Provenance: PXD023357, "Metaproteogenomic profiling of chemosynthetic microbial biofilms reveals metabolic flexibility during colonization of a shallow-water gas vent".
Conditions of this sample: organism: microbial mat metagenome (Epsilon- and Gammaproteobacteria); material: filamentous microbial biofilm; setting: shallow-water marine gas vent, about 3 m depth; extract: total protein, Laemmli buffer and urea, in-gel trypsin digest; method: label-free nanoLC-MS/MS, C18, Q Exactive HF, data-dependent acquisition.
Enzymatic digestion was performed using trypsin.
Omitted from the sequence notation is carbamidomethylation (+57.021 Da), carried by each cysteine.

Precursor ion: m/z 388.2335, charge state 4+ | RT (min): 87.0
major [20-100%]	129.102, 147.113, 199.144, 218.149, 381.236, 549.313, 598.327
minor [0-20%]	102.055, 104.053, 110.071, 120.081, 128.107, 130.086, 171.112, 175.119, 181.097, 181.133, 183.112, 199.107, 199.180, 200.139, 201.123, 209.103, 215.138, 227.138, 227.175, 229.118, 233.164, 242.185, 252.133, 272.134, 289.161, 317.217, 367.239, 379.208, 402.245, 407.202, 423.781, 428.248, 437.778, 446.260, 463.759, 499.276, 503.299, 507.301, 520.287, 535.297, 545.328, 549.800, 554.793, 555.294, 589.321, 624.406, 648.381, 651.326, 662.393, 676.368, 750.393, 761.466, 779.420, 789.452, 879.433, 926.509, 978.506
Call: ILKPTAHIMVEVAK
Match confidence: 99%
Modified residues: none
Calculated monoisotopic mass: 1548.9062 Da
Matched intensity: 66%
Bond coverage: 12 of 13
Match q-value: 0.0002
Observed mass: 1548.905 Da
Residues whose order the peaks leave open: none
Peak identities:
* 129.102 = y1-H2O+
* 598.327 = y11++
* 218.149 = y2+
* 381.236 = b7++
* 147.113 = y1+
* 199.180 = a2+
* 130.086 = y1-NH3+
* 437.778 = b8++
* 676.368 = y6+
* 317.217 = y3+
* 761.466 = b7+
* 110.071 = immonium H
* 545.328 = y5+
* 789.452 = y7+
* 428.248 = y4-H2O+
* 446.260 = y4+
* 463.759 = y8++
* 227.175 = b2+
* 407.202 = PTAH internal
* 520.287 = PTAHI internal
* 503.299 = b9++
* 229.118 = VE internal
* 242.185 = LK internal
* 200.139 = y2-H2O+
* 102.055 = immonium E
* 104.053 = immonium M
* 499.276 = y9++
* 589.321 = y11-H2O++
* 201.123 = y2-NH3+
* 651.326 = PTAHIM internal
* 171.112 = VA internal
* 549.800 = y10++
* 199.107 = PT internal
* 624.406 = b6+
* 181.097 = PT-H2O internal
* 926.509 = y8+
* 209.103 = AH internal